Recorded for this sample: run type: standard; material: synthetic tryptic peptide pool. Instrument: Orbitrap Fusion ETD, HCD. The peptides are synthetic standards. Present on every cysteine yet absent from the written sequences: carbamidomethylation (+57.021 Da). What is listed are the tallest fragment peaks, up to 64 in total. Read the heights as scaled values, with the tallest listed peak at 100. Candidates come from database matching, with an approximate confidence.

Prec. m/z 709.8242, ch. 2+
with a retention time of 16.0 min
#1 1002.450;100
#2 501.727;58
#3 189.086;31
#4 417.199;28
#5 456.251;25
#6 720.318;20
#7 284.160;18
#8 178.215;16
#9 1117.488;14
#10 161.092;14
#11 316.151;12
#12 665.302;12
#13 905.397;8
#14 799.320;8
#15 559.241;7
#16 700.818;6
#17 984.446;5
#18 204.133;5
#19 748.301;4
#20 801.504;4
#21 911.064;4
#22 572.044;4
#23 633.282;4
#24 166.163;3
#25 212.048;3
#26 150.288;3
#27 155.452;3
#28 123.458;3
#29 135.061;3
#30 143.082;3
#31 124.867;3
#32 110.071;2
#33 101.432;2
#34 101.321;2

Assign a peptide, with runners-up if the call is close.
TSLDPGQSQEGDGK (0.99)

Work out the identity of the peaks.
* 204.133 = y2
* 633.282 = y6
* 720.318 = y7
* 905.397 = y9
* 1002.450 = y10
* 501.727 = y10^2+
* 1117.488 = y11
* 559.241 = y11^2+
* 189.086 = b2
* 417.199 = b4
* 984.446 = y10-18
* 284.160 = b3-18
* 161.092 = a2
* 700.818 = p-18^2+
* 316.151 = int. SLD